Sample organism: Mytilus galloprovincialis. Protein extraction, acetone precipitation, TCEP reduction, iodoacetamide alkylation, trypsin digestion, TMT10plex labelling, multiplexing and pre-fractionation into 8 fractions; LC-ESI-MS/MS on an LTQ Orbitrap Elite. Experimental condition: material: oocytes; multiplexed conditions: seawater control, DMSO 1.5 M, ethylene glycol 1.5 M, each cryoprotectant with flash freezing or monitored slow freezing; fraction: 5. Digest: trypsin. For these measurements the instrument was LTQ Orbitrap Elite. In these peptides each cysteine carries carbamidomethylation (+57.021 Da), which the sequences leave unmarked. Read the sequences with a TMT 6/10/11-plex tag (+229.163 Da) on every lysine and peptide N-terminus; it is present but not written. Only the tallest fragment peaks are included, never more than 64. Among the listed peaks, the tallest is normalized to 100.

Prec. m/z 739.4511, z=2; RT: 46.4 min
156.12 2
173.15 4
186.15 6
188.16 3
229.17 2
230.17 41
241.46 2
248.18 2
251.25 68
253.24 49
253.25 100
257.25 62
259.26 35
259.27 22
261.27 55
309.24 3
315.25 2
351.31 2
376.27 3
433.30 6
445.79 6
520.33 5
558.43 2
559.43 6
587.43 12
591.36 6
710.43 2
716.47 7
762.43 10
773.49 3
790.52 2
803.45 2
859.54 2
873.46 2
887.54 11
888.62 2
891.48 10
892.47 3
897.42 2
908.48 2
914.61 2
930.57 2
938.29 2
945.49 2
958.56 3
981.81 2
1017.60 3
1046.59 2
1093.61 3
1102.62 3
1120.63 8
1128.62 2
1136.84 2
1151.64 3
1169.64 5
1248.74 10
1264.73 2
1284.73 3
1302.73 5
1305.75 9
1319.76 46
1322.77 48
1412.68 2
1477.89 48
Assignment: KEGNASGK [0.90]
Mods: only the fixed ones
Molecular formula: C55[13C]12H115N14[15N]3O19
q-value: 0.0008
Species: Mytilus galloprovincialis
Measured neutral mass: 1476.888 Da
Order not shown by the fragments: none
Assignments: 230.17 [tag ion]; 376.27 [y1]; 433.30 [y2]; 520.33 [y3]; 559.43 [a1]; 587.43 [b1]; 591.36 [y4]; 716.47 [b2]; 762.43 [y6]; 773.49 [b3]; 859.54 [a4]; 873.46 [y7-H2O]; 887.54 [b4]; 891.48 [y7]; 930.57 [a5]; 958.56 [b5]; 1102.62 [b7]; 1477.89 [p]